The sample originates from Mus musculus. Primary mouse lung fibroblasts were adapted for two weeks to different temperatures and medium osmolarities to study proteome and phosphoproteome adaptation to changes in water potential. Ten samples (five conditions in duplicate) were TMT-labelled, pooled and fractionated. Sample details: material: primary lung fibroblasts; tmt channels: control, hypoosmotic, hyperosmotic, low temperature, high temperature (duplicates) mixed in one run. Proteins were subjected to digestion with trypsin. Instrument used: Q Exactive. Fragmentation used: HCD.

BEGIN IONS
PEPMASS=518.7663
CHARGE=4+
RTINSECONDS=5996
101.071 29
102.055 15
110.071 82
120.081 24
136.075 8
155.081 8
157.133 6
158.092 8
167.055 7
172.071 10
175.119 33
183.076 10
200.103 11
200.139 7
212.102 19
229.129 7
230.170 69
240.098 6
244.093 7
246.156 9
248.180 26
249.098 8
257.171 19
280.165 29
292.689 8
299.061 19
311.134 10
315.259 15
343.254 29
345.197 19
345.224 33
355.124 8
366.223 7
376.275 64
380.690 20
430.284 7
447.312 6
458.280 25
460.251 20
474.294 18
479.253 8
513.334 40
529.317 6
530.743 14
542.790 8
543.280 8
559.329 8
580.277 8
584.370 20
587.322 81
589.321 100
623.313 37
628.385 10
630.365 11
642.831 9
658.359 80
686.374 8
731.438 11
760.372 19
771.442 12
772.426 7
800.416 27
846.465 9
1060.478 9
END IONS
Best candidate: [TMT6plex]-IMDPNIVGNEHYDVAR
Confidence: 0.99
Chemical formula: C87[13C]4H143N24[15N]O28S | Calculated monoisotopic mass: 2071.0360 Da | Mass error: +0.1 ppm | Backbone bonds with an ion: 13 of 15 | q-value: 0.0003 | Protein's organism: Mus musculus | Observed mass: 2071.036 Da
Peak identities: 175.119 (y_1), 246.156 (y_2), 345.224 (y_3), 460.251 (y_4), 623.313 (y_5), 760.372 (y_6), 380.690 (y_6++), 1060.478 (y_9), 530.743 (y_9++), 580.277 (y_10++), 343.254 (b_1), 474.294 (b_2), 589.321 (b_3), 686.374 (b_4), 800.416 (b_5), 158.092 (y_1-NH3), 229.129 (y_2-NH3), 315.259 (a_1), 772.426 (a_5), 102.055 (Imm-E), 110.071 (Imm-H), 136.075 (Imm-Y), 230.170 (tag ion)
Likely interfering peptide: [TMT6plex]-DLEALQAQQDFAHK[TMT6plex], 4+, precursor 518.78. Ions: 376.275 (y_1), 458.280 (b_2), 513.334 (y_2), 584.370 (y_3), 587.322 (b_3), 658.359 (b_4), 731.438 (y_4), 771.442 (b_5), 846.465 (y_5)